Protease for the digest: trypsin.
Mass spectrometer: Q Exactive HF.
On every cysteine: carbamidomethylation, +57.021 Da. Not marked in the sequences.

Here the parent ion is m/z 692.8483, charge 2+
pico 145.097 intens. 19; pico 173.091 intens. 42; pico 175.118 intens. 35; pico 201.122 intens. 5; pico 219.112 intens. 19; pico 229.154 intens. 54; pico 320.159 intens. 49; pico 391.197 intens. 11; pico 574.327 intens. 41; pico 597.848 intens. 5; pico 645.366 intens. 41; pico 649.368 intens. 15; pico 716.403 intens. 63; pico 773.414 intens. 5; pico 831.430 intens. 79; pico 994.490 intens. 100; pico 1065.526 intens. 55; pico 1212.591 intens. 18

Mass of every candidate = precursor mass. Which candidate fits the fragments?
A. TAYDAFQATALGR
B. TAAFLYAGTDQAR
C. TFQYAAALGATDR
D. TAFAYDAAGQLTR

Candidate D, TAFAYDAAGQLTR.

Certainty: 0.99
Fragment ions: y_1 = 175.118 | y_5 = 574.327 | y_6 = 645.366 | y_7 = 716.403 | y_8 = 831.430 | y_9 = 994.490 | y_10 = 1065.526 | y_11 = 1212.591 | b_2 = 173.091 | b_3 = 320.159 | b_4 = 391.197 | a_2 = 145.097 | int AF = 219.112